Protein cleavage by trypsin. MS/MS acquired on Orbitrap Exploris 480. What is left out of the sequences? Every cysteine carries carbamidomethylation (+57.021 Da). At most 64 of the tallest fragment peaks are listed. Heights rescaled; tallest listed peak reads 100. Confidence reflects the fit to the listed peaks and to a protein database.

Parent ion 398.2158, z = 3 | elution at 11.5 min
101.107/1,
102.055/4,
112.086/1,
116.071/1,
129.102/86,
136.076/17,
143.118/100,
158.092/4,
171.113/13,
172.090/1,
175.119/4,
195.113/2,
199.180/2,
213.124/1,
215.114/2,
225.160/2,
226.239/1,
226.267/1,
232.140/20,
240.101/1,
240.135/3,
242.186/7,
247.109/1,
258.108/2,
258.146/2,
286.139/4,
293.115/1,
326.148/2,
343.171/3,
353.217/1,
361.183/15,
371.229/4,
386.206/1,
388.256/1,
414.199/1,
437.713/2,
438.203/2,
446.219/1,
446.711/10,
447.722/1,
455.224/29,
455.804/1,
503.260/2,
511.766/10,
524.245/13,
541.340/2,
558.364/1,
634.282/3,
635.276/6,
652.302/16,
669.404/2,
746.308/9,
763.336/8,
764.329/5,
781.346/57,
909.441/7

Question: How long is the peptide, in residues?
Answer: 10 residues.

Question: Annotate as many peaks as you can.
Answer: y1 175.12 | y2 232.14 | y3 361.18 | y4 524.25 | y5 652.30 | y6 781.35 | y7 909.44 | y7^2 455.22 | y8^2 511.77 | b2 171.11 | b5 541.34 | y1-NH3 158.09 | y2-NH3 215.11 | y3-H2O 343.17 | y3-H2O^2 172.09 | y5-NH3 635.28 | y6-H2O 763.34 | y7-H2O^2 446.22 | y7-NH3^2 446.71 | a2 143.12 | int(KE-H2O) 240.14 | int(IK) 242.19 | int(EQ) 258.11 | int(KE) 258.15 | int(YE) 293.12 | int(IKE-H2O) 353.22 | int(IKE) 371.23 | int(KEQ) 386.21 | Imm-K 101.11 | Imm-E 102.06 | Imm-R-NH3 112.09 | Imm-Y 136.08

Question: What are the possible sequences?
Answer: {"GLIKEQYEGR": "99%"}

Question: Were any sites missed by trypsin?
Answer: Uncut after K4; total 1.

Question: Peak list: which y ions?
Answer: y1, y2, y3, y4, y5, y6, y7 and y8.